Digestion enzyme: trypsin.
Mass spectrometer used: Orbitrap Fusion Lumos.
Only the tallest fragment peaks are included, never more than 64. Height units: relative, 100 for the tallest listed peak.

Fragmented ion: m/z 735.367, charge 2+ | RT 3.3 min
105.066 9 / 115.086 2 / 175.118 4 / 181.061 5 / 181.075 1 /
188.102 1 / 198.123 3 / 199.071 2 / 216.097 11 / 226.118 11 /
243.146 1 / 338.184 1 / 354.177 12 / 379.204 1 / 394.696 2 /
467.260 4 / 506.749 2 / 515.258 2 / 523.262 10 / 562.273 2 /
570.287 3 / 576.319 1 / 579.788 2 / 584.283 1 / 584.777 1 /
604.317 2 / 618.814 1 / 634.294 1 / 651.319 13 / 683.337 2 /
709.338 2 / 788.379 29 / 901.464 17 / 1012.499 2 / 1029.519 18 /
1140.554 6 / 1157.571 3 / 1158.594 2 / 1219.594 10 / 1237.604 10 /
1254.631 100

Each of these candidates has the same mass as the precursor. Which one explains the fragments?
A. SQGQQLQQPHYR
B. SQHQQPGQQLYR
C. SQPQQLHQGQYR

Final answer: C, SQPQQLHQGQYR.

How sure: 99%
Peaks accounted for:
m/z 175.118: y1
m/z 338.184: y2
m/z 523.262: y4
m/z 651.319: y5
m/z 788.379: y6
m/z 394.696: y6²⁺
m/z 901.464: y7
m/z 1029.519: y8
m/z 515.258: y8²⁺
m/z 1157.571: y9
m/z 1254.631: y10
m/z 216.097: b2
m/z 634.294: y5-NH3
m/z 1012.499: y8-NH3
m/z 506.749: y8-NH3²⁺
m/z 1140.554: y9-NH3
m/z 1237.604: y10-NH3
m/z 683.337: y11-NH3²⁺
m/z 199.071: b2-NH3
m/z 188.102: a2
m/z 198.123: int(QP-CO)
m/z 226.118: int(QP)
m/z 354.177: int(QPQ)
m/z 467.260: int(PQQL)
m/z 604.317: int(PQQLH)